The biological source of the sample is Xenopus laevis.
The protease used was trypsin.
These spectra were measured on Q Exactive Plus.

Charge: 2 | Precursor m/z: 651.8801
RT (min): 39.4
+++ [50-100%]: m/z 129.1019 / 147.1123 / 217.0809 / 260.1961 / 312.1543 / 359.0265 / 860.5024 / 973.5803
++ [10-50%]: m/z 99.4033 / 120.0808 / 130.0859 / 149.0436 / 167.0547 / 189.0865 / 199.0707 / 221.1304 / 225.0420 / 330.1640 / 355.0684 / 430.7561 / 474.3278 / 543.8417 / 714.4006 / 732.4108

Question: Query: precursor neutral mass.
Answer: By the relation M = (m/z − 1.00728) × 2, M is 1301.746 Da.

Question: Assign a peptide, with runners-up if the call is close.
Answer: DTILKEETLLK
Probability: 99%

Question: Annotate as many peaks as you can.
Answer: y_1 +K (147.1123); y_2 +L (260.1961); y_4 +TL (474.3278); y_6 +EE (732.4108); y_7 +K (860.5024); y_7²⁺ (430.7561); y_8 +L (973.5803); y_9²⁺ +I (543.8417); b_2 +DT (217.0809); b_3 +I (330.1640); y_1-H2O (129.1019); y_1-NH3 (130.0859); y_6-H2O (714.4006); b_2-H2O (199.0707); b_3-H2O (312.1543); a_2 (189.0865)

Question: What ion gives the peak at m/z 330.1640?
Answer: Assignment for m/z 330.1640: b_3, i.e. the first 3 residues (DTI), charge 1+.

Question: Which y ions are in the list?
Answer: y1, y2, y4, y6, y7, y8 and y9.

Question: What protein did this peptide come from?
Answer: ADP-sugar pyrophosphatase (nudt5.L, Q6IND3), residues 16 to 26.

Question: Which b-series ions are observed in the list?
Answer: b2 and b3.